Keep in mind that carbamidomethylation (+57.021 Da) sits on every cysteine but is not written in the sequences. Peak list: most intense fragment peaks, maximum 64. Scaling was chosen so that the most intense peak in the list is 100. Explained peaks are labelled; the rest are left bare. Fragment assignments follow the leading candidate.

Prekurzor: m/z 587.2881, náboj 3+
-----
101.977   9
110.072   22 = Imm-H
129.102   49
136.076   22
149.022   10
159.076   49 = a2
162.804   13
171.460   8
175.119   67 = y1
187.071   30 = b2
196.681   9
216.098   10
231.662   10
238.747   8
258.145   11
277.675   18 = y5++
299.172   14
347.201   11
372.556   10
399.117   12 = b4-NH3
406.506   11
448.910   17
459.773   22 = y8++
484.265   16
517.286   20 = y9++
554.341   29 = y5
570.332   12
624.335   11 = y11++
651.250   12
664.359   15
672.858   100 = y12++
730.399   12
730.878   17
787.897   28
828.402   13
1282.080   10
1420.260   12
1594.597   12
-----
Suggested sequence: DANDPVDDRHAPPGKR
ID confidence: good
Also possible: nothing close
Modified residues: none
Monoisotopic mass: 1758.8398 Da
Error: +1.5 ppm
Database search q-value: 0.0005
Organism: Homo sapiens
Observed mass: 1758.842 Da
Order taken from the database: D1-A2, N3-D4, V6-D7, R9-A11, P12-K15

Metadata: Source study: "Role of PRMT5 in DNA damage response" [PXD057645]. Derived from Homo sapiens. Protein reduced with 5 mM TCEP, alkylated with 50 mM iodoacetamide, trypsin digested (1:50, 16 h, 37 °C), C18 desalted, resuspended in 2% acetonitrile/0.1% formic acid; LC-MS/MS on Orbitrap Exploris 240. Conditions of this sample: treatment: untreated. Protease for the digest: trypsin. Measured on Orbitrap Exploris 240 (HCD).